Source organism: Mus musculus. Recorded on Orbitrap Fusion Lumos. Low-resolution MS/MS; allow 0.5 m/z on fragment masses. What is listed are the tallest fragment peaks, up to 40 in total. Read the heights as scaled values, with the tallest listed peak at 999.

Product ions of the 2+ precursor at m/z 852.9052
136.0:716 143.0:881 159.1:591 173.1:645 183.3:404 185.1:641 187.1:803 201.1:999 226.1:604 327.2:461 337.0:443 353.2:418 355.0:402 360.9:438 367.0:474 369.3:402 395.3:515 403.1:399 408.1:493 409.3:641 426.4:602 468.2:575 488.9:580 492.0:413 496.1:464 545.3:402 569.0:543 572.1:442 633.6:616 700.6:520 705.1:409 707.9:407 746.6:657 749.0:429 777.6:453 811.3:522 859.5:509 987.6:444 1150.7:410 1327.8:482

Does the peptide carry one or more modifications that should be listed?
Yes; cyclisation to pyroglutamate on the N-terminus.

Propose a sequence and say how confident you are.
1. [Gln->pyro-Glu]-QANEEYQILANSWR - very high

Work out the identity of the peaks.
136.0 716 immonium Y
143.0 881 ?
159.1 591 immonium W
173.1 645 ?
183.3 404 b2
185.1 641 ?
187.1 803 ?
201.1 999 ?
226.1 604 ?
327.2 461 ?
337.0 443 ?
353.2 418 ?
355.0 402 ?
360.9 438 ?
367.0 474 ?
369.3 402 ?
395.3 515 ?
403.1 399 ?
408.1 493 ?
409.3 641 b4-NH3
426.4 602 b4
468.2 575 ?
488.9 580 ?
492.0 413 ?
496.1 464 ?
545.3 402 ?
569.0 543 ?
572.1 442 ?
633.6 616 y5
700.6 520 ?
705.1 409 y11²⁺
707.9 407 ?
746.6 657 y6
749.0 429 ?
777.6 453 ?
811.3 522 ?
859.5 509 y7
987.6 444 y8
1150.7 410 y9
1327.8 482 ?

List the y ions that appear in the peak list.
y5, y6, y7, y8, y9 and y11.